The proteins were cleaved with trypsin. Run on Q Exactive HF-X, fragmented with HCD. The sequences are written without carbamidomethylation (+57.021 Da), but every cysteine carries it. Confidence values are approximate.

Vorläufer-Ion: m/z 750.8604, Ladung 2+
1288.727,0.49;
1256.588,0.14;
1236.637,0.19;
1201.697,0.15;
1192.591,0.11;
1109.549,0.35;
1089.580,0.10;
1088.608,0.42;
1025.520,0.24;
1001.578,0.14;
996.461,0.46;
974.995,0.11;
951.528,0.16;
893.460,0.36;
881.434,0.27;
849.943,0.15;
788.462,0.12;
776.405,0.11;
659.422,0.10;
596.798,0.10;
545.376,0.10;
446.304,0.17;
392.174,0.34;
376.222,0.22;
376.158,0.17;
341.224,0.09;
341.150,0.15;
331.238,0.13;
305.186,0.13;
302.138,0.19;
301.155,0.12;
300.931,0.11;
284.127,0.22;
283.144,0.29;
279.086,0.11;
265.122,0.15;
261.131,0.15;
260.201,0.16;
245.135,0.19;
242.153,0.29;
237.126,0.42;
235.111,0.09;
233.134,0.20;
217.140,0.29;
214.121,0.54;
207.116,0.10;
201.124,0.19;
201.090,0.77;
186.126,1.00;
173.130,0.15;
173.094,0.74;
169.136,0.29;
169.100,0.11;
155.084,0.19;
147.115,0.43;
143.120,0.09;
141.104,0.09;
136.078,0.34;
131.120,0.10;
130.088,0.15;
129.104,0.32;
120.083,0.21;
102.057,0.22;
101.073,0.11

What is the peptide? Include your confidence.
LMM[+15.9949]LDMGSMVAGTK - high, 95%

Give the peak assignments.
996.461  y10
147.115  y1
1109.549  y11
392.174  b3
129.104  y1-H2O
217.140  a2
881.434  y9
376.222  y4
245.135  b2
130.088  y1-NH3
1256.588  y12
305.186  y3
1192.591  y12-CH4SO
Probably co-isolated: NVSLSNDNIVSLVK [z=2] - b2 214.121, b3 301.155, y4 446.304, y5 545.376, y9 1001.578, y10 1088.608, y11 1201.697, y12 1288.727